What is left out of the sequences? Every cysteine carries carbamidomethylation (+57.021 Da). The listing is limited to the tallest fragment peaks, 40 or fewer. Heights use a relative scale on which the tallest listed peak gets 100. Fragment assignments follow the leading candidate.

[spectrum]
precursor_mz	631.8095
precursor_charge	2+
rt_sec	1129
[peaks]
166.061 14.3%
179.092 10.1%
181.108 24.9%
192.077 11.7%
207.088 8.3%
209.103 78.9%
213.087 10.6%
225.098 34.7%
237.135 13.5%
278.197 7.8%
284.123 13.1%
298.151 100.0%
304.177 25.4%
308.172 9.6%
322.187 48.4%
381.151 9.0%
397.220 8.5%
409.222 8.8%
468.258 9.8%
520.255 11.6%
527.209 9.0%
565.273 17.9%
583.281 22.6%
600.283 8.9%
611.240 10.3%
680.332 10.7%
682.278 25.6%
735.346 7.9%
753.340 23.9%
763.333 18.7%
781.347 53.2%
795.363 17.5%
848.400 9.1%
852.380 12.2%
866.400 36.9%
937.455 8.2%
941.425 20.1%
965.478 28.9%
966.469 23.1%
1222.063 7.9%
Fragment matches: 298.151: y3, 397.220: y4, 468.258: y5, 941.425: y10, 322.187: b3, 409.222: b4, 583.281: b6, 680.332: b7, 795.363: b8, 866.400: b9, 965.478: b10, 304.177: b3-H2O, 565.273: b6-H2O, 848.400: b9-H2O, 181.108: int. AH-CO, 207.088: int. HS-H2O, 209.103: int. AH, 213.087: int. PD, 225.098: int. HS, 237.135: int. VH, 284.123: int. PDA, 308.172: int. AVH, 520.255: int. PDAVH
Top hit: LAHSSSPDAVHAA (99%)
Modified residues: none
Chemical formula: C53H83N17O19
Mass error: -0.5 ppm
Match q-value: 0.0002
From protein: Mitochondrial acidic protein mam33 (MMYC01_208222, A0A175VTP0)
Location: 228-240
Organism: Madurella mycetomatis
Cleavage: one end was not made by the enzyme
Stretches of unproven order: L1-H3, H11-A13

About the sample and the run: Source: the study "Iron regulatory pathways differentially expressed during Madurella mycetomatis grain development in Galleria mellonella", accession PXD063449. Source species: Madurella mycetomatis. The sample: strain: MM55; material: mycelia; treatment: iron limitation; time: 7 days; medium: iron-deplete yeast nitrogen base with glucose and glutamine, pH 6.5; extract: SDS lysate, FASP tryptic digest. Proteins were proteolysed with trypsin. MS instrument: Q Exactive | fragmentation: HCD.